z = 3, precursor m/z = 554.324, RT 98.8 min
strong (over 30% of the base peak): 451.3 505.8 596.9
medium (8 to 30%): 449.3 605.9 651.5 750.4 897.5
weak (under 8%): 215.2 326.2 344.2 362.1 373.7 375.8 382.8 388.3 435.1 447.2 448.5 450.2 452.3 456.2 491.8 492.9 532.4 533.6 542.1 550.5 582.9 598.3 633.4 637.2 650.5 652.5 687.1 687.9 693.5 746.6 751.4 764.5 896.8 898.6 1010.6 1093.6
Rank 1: [TMTpro]-FQAMDISLK[TMTpro]
Match probability: 0.95
Mods: a TMTpro tag on the N-terminus and a TMTpro tag on K9
Elemental formula: C63[13C]14H127N13[15N]4O20S
Explained intensity: 50%
Bonds covered: 4 of 8
Organism: Homo sapiens
Measured neutral mass: 1659.950 Da
Stretches of unproven order: Q2-D5, S7-L8
Marked peaks: 373.7 [y4-H2O(2+)] | 449.3 [b5(2+)] | 451.3 [y1] | 452.3 [b1] | 505.8 [y6(2+) or b6(2+)] | 651.5 [y3] | 652.5 [y3 isotope] | 764.5 [y4] | 897.5 [b5] | 898.6 [b5 isotope]

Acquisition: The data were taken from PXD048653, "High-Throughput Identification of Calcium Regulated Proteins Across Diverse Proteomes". The specimen is from Homo sapiens. Cleaved with trypsin. Setup: Orbitrap Eclipse, CID. Fragments were measured at unit resolution, so match them within 0.5 m/z.